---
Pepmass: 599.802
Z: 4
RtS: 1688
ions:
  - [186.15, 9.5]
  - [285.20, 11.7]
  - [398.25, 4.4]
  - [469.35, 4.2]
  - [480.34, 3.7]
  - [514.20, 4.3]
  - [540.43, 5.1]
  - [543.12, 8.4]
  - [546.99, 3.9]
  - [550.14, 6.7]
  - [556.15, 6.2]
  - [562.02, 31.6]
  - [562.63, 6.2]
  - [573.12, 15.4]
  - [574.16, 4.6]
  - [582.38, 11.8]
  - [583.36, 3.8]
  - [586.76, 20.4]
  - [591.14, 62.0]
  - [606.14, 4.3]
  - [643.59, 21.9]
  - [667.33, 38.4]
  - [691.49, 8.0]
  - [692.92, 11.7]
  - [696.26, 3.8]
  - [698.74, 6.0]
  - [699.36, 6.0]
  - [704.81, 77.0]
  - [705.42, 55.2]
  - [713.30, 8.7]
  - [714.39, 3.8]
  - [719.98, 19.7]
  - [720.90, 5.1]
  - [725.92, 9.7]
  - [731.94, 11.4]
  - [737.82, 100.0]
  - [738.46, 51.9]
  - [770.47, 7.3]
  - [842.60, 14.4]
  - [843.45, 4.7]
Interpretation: GQVIALMGSTGNSTGPHSHFEIR
ID confidence: very high
Modifications: none
Formula: C102H162N32O33S
Monoisotopic mass: 2395.1703 Da
Explained intensity: 64%
Bonds covered: 11 of 22
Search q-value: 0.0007
Order taken from the database: G1-Q2, S9-T10, N12-S13, G15-R23
Fragment matches:
540.43	y9^2
591.14	y10^2
691.49	y12^2
719.98	y13^2
543.12	y15^3
842.60	y16^2
562.02	y16^3
643.59	y18^3
667.33	y19^3
704.81	y20^3
737.82	y21^3
186.15	b2
285.20	b3
398.25	b4
469.35	b5
582.38	b6
713.30	b7
583.36	b6 M+1
714.39	b7 M+1

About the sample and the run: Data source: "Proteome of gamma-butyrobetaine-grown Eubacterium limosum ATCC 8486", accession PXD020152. Taxonomy: Eubacterium limosum. Recorded for this sample: strain: ATCC 8486; genome: CP019962.1; material: cells; treatment: gamma-butyrobetaine as growth substrate; dose: 50 mM; medium: defined anaerobic low salt medium. Peptides were produced with trypsin as the protease. Tandem mass spectra were obtained on Orbitrap Fusion. Fragment tolerance: 0.5 m/z.